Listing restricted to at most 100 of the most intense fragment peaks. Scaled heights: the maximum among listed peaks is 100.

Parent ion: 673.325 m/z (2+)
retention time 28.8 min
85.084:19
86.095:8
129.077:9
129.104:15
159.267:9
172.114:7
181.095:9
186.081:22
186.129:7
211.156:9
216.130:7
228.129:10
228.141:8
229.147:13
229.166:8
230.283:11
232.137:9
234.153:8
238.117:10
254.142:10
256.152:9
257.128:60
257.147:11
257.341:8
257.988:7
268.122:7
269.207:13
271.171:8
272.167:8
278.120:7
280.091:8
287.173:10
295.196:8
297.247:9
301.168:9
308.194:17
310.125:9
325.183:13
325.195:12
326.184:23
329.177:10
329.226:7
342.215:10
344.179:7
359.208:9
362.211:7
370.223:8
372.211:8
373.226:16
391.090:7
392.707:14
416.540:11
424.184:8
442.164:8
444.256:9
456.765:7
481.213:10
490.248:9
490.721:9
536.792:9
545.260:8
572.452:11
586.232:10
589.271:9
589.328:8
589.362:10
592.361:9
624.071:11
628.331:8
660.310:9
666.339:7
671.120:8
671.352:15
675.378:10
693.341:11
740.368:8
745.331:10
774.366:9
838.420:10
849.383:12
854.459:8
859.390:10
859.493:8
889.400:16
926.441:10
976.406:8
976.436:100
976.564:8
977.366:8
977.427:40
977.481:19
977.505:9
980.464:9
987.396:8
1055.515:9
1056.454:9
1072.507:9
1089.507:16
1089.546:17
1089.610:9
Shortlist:
1. AGGAISDNATDTPR	90%
Modifications: none
Formula: C53H88N18O23
Matched intensity: 22%
Cleavages seen: 6 of 13
Protein match: Fatty acid synthase (D806_046610, A0A2U9PV42)
Residues: 1209-1222
Precursor neutral mass: 1344.635 Da
Order taken from the database: A1-A4, N8-D11, P13-R14
Fragment annotation:
mz,ion
976.436,y9
257.128,b4
889.400,y8
373.226,y3
1089.507,y10
1072.507,y10-17
774.366,y7
1056.454,b12-18
86.095,L/I immonium
272.167,y2
545.260,y10^2

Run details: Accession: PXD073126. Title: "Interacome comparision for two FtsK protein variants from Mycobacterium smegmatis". Sampled organism(s): Mycolicibacterium smegmatis MKD8. The sample: material: cell lysate; genotype: N-terminally truncated FtsK-HaloTag (sFtsK-HT); time: exponential phase (OD600 about 0.8); extract: HaloTag affinity pull-down, on-bead tryptic digest. Peptides were generated by digestion with trypsin. The peptides were measured on Synapt XS.